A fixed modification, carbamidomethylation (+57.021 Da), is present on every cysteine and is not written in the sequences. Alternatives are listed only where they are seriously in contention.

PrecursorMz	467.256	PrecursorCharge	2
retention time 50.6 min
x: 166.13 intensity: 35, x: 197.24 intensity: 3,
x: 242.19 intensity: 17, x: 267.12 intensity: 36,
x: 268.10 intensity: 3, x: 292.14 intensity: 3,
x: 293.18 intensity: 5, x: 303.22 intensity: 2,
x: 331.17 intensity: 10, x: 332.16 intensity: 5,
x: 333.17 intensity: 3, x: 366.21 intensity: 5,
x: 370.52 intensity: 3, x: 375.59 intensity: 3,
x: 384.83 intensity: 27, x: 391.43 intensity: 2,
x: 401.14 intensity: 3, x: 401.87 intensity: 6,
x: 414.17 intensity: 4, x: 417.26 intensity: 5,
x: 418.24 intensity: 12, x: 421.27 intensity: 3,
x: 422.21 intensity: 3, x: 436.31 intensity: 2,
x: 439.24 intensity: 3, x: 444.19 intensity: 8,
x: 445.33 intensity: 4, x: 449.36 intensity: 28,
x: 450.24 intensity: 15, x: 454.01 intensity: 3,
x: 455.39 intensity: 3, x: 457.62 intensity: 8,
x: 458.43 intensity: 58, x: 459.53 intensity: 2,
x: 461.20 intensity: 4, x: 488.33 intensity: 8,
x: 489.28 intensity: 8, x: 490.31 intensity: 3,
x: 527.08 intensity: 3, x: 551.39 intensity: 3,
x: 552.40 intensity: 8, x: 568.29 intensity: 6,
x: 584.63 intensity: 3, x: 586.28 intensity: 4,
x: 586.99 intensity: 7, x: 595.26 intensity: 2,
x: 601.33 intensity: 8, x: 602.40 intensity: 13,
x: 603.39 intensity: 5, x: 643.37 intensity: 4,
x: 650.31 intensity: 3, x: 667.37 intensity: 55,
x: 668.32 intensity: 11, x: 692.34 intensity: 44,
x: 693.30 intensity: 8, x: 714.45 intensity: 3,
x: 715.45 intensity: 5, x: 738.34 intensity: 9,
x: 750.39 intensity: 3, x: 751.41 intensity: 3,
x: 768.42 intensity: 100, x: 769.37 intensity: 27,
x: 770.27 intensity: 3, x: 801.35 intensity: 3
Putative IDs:
1) KLPDNVTF (prob. 0.99)
PTMs: none
Molecular formula: C43H68N10O13
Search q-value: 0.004
Protein's organism: Homo sapiens
Precursor neutral mass: 932.497 Da
Residues the ladder does not order: K1-L2, D4-N5
Labelled peaks: 166.13 y_1 | 242.19 b_2 | 267.12 y_2 | 366.21 y_3 | 384.83 b_7++ | 436.31 b_4-H2O | 458.43 precursor-H2O++ | 568.29 b_5 | 595.26 y_5 | 650.31 b_6-NH3 | 667.37 b_6 | 668.32 b_6 13C | 692.34 y_6 | 693.30 y_6 13C | 750.39 b_7-H2O | 751.41 b_7-NH3 | 768.42 b_7 | 769.37 b_7 13C

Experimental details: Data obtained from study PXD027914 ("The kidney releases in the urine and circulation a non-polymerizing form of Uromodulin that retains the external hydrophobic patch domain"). Sample organism: Homo sapiens. The sample: method: Orbitrap Fusion Lumos, chymotrypsin digest, CID. The digesting enzyme was chymotrypsin. Fragmentation used: CID. MS2 resolution: low (0.5 m/z tolerance).